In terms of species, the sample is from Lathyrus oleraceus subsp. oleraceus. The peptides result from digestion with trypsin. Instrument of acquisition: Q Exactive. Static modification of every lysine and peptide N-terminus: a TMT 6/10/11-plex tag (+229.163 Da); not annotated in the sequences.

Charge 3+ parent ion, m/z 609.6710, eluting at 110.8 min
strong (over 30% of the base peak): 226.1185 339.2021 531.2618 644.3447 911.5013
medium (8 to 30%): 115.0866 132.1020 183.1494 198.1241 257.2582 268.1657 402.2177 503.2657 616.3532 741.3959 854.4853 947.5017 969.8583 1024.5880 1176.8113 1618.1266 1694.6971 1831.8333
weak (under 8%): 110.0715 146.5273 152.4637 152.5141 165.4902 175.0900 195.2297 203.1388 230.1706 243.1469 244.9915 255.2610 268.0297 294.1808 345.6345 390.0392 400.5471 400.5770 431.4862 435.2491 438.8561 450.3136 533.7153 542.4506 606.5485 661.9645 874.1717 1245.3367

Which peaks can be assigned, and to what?
132.1020	y1 +L
203.1388	y2 +A
402.2177	b2 +GD
531.2618	b3 +E
644.3447	b4 +L
741.3959	b5 +P
854.4853	b6 +L
911.5013	b7 +G
1024.5880	b8 +I
503.2657	a3
616.3532	a4
198.1241	internal PQ-CO
226.1185	internal PQ
268.1657	internal PLG
339.2021	internal IPQ
230.1706	intact tag

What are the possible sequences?
GDELPLGIPQLMMAL
Match confidence: very strong, 99%
Also possible: none close

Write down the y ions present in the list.
y1 and y2.

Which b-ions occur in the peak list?
b2, b3, b4, b5, b6, b7 and b8.

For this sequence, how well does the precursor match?
theoretical_mz=609.6701; error=+1.5 ppm.

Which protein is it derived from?
Oil body-associated protein 1A (KIW84_052913, A0A9D4WRN6, Pisum sativum), residues 152 to 166.